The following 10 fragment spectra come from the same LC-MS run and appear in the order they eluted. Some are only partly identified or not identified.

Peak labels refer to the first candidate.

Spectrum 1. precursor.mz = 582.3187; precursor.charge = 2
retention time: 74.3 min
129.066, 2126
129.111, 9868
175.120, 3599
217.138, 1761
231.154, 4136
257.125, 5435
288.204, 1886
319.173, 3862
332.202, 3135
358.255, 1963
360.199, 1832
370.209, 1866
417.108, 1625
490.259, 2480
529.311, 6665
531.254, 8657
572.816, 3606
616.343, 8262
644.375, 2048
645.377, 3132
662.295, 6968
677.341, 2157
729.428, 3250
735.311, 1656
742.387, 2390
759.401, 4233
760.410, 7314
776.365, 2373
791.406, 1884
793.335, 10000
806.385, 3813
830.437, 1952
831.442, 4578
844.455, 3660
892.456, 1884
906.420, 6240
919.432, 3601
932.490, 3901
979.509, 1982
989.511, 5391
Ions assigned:
y1: 175.120
precursor-H2O^2: 572.816
Candidate: QLVDGYIAAGR isolated at M+1
Match confidence: 35%

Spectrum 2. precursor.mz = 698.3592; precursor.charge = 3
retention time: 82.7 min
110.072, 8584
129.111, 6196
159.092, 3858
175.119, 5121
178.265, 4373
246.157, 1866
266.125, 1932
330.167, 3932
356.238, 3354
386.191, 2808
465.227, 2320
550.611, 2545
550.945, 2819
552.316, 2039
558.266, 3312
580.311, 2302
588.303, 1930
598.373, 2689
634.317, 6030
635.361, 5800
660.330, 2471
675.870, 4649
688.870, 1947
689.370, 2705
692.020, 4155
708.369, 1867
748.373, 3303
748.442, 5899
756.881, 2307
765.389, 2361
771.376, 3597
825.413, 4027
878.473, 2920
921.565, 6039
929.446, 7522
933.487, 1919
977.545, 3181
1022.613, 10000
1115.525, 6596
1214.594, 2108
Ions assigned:
imm H: 110.072
imm W: 159.092
y1: 175.119
HQ internal: 266.125
b3: 330.167
y6^2: 386.191
y8^2: 465.227
a5: 552.316
y9^2: 558.266
b5: 580.311
y15^3: 588.303
y5: 634.317
y17^3: 660.330
precursor-H2O^3: 692.020
b6: 708.369
y13^2: 756.881
b7: 765.389
y6: 771.376
y14^2: 825.413
b8: 878.473
y8: 929.446
b9: 977.545
y9: 1115.525
y10: 1214.594
Candidate: ITDLHQGIVWGTHTEQTR isolated at M+1
Match confidence: 99%
Monoisotopic mass: 2091.0498 Da; Backbone bonds with an ion: 12 of 17; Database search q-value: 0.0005; Organism: Rhizobium etli

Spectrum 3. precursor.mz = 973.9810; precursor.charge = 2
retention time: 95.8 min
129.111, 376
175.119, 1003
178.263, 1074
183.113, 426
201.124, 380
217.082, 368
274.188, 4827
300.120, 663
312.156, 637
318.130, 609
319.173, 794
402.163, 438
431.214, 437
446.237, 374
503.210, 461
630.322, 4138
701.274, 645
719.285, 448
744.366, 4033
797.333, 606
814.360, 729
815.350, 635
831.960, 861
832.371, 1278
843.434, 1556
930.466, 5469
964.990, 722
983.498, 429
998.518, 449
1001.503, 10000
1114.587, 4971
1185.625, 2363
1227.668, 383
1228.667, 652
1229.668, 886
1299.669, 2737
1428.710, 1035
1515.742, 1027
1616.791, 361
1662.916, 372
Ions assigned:
y1: 175.119
b2-H2O: 183.113
b2: 201.124
SE internal: 217.082
y2: 274.188
SET-H2O internal: 300.120
b3-H2O: 312.156
SET internal: 318.130
SENA internal: 402.163
b4: 431.214
y4: 446.237
y6: 630.322
y7: 744.366
b8-H2O: 814.360
b8-NH3: 815.350
b8: 832.371
y8: 843.434
y9: 930.466
y10-H2O: 983.498
y10: 1001.503
y11: 1114.587
y12: 1185.625
y13: 1299.669
y14: 1428.710
y15: 1515.742
y16: 1616.791
Candidate: LSETSENAIASVNPSGDVR isolated at M+1
Match confidence: 99%
Monoisotopic mass: 1944.9389 Da; Backbone bonds with an ion: 15 of 18; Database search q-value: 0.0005; Organism: Rhizobium etli

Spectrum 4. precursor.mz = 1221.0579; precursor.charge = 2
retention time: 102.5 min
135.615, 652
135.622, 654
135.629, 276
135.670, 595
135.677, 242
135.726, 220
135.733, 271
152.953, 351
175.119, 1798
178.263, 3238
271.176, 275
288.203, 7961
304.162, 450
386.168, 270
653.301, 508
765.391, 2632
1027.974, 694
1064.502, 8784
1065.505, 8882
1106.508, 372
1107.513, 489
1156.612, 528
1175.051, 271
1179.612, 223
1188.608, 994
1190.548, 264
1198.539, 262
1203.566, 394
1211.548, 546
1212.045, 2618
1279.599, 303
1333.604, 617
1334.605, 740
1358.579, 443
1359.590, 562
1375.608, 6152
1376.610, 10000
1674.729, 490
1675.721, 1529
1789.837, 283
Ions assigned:
y1: 175.119
y2-NH3: 271.176
y2: 288.203
b4: 386.168
y6: 765.391
y9: 1064.502
y9 isotope: 1065.505
b10: 1106.508
b10 isotope: 1107.513
b11: 1203.566
precursor-NH3^2: 1211.548
precursor-NH3^2 isotope: 1212.045
y12: 1333.604
y12 isotope: 1334.605
b13-NH3: 1358.579
b13-NH3 isotope: 1359.590
b13: 1375.608
b13 isotope: 1376.610
b16: 1674.729
b16 isotope: 1675.721
Candidate: NAAEFC(cam)GTVRPGDPSDYQADIR isolated at M+2
Match confidence: 90%
Monoisotopic mass: 2438.0921 Da; Backbone bonds with an ion: 7 of 21; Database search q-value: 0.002; Organism: Rhizobium etli

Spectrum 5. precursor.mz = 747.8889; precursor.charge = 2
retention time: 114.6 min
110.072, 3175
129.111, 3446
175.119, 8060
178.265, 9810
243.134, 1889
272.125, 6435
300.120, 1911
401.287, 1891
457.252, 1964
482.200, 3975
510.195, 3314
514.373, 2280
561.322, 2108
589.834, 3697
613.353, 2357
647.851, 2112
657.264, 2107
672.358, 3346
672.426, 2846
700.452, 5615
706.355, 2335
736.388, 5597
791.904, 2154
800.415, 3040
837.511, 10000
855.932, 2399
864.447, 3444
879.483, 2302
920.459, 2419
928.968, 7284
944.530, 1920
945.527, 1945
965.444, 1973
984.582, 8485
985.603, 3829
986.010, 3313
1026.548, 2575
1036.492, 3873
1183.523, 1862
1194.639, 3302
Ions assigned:
imm H: 110.072
y1: 175.119
y3: 401.287
a5: 482.200
b5: 510.195
y4: 514.373
y8^2: 561.322
y9^2: 589.834
b6: 657.264
y5: 700.452
y6: 837.511
y7: 984.582
Candidate: AEDGHFHWLLIR isolated at M+1
Match confidence: 99%
Monoisotopic mass: 1492.7575 Da; Backbone bonds with an ion: 8 of 11; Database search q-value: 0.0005; Organism: Rhizobium etli

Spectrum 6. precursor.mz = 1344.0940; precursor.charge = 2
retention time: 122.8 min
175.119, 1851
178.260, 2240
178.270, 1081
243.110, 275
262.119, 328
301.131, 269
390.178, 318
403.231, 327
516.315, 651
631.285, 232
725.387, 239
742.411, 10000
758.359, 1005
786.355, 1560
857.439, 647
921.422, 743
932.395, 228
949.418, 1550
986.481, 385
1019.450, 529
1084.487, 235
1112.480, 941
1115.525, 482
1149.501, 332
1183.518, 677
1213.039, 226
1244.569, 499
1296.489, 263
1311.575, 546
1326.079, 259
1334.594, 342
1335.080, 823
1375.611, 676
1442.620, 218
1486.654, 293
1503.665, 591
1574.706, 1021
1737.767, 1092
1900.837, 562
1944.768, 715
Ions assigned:
y1: 175.119
NQ internal: 243.110
b2: 262.119
HY internal: 301.131
b3: 390.178
y3: 403.231
y4: 516.315
b6-H2O: 631.285
y6-NH3: 725.387
y6: 742.411
a7: 758.359
b7: 786.355
y7: 857.439
a8: 921.422
b8-NH3: 932.395
b8: 949.418
y8: 986.481
y16^2: 1019.450
a9: 1084.487
b9: 1112.480
y9: 1115.525
b10: 1183.518
y20^2: 1213.039
y10: 1244.569
b11: 1311.575
precursor-H2O^2: 1334.594
precursor-NH3^2: 1335.080
y11: 1375.611
b12: 1442.620
y12: 1503.665
y13: 1574.706
y14: 1737.767
y15: 1900.837
b16: 1944.768
Candidate: FNQSTAHYYAQMEEEDPELLDR isolated at M+1
Match confidence: 99%
Monoisotopic mass: 2685.1653 Da; Backbone bonds with an ion: 16 of 21; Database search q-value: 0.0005; Organism: Rhizobium etli

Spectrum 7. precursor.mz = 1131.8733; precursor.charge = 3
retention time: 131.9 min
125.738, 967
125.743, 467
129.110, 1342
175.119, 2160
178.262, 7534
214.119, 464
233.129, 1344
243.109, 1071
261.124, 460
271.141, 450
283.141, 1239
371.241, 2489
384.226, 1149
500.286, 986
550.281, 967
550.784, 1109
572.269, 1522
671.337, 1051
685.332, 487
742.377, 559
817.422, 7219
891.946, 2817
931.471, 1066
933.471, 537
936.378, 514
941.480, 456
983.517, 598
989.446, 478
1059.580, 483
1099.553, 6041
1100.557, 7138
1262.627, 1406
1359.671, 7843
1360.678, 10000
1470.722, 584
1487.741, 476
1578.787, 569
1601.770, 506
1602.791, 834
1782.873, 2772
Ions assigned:
y1: 175.119
PY-CO internal: 233.129
NQ internal: 243.109
PY internal: 261.124
PAN internal: 283.141
y3: 371.241
y4: 500.286
y10^2: 550.281
y10^2 isotope: 550.784
b7: 572.269
b8: 671.337
b9: 742.377
y7: 817.422
y8: 931.471
y10: 1099.553
y10 isotope: 1100.557
y11: 1262.627
y12: 1359.671
y12 isotope: 1360.678
y13: 1487.741
y14: 1601.770
Candidate: ADLGGSAVASQSGYGGNNALNQPYPANPGYEPVR isolated at M+2
Match confidence: 90%
Monoisotopic mass: 3390.5865 Da; Backbone bonds with an ion: 13 of 33; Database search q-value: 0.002; Organism: Rhizobium etli

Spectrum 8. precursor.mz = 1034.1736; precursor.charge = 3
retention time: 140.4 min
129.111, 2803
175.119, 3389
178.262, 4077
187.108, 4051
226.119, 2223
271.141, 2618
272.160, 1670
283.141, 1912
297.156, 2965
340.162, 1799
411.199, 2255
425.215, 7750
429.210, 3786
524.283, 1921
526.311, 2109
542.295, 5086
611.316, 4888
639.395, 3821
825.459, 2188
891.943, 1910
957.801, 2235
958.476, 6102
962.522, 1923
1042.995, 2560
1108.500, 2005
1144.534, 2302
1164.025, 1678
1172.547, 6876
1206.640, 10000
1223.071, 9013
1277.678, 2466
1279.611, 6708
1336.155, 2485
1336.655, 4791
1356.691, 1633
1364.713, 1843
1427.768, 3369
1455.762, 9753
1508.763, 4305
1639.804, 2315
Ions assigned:
y1: 175.119
b3: 271.141
SAL internal: 272.160
b4-H2O: 340.162
b5-H2O: 411.199
b5: 429.210
b6-H2O: 524.283
y4: 526.311
b6: 542.295
y5: 639.395
y7: 825.459
y8: 962.522
y20^2: 1042.995
y23-NH3^2: 1164.025
y23^2: 1172.547
y10: 1206.640
y24^2: 1223.071
y11: 1277.678
y25^2: 1279.611
y26^2: 1336.155
y26^2 isotope: 1336.655
y12: 1364.713
y14: 1508.763
y15: 1639.804
Candidate: AAQSALITGAMSTDAAMGSSAPFHADIHTLR isolated at M+1
Match confidence: 99%
Monoisotopic mass: 3098.4914 Da; Backbone bonds with an ion: 16 of 30; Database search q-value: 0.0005; Organism: Rhizobium etli

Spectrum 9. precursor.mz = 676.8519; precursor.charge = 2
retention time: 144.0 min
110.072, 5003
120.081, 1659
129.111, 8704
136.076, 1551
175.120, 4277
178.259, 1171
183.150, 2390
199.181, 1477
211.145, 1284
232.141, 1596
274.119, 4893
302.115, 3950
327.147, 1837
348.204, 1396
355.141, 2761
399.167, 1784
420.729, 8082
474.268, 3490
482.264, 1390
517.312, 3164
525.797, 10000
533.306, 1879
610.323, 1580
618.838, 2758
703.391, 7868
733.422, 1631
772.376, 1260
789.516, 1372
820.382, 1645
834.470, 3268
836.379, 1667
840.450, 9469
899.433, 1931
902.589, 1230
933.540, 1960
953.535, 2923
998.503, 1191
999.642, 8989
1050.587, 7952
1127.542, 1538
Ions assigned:
imm H: 110.072
y1: 175.120
PI-CO internal: 183.150
PI internal: 211.145
a2: 274.119
b2: 302.115
PIH internal: 348.204
b3: 399.167
y6^2: 420.729
y4: 517.312
y8^2: 525.797
y9-NH3^2: 610.323
y9^2: 618.838
y5: 703.391
y6: 840.450
y7: 953.535
y8: 1050.587
Candidate: DWPIHWLQTR isolated at M+1
Match confidence: 99%
Monoisotopic mass: 1350.6833 Da; Backbone bonds with an ion: 7 of 9; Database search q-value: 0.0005; Organism: Rhizobium etli

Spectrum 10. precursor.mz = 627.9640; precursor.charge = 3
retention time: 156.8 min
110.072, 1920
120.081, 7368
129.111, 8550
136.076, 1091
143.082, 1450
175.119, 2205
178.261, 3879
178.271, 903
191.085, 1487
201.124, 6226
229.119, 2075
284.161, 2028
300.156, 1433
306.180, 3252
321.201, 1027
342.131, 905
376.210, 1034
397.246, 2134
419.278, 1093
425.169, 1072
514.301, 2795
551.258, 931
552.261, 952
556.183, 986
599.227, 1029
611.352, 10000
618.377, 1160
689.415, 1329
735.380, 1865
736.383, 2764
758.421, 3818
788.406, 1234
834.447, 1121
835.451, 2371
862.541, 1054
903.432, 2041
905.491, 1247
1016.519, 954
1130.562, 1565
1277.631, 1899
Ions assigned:
imm F: 120.081
y1: 175.119
a2: 191.085
y5^2: 306.180
EPD internal: 342.131
y4: 514.301
y5: 611.352
y6: 758.421
y7: 905.491
Candidate: SMSVEPDETFFPPLER isolated at M+1
Match confidence: 90%
Monoisotopic mass: 1879.8662 Da; Backbone bonds with an ion: 5 of 15; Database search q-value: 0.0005; Organism: Rhizobium etli

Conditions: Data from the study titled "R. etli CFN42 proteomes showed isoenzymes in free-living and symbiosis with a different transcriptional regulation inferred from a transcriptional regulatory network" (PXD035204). Organism: Rhizobium etli CFN 42. Sample conditions: strain: CFN42; material: free-living cells; setting: free-living culture; time: 6 h growth; medium: minimal medium with ammonium chloride and succinate. The protease used was trypsin. The peptide ions were fragmented by HCD; the mass spectrometer was LTQ.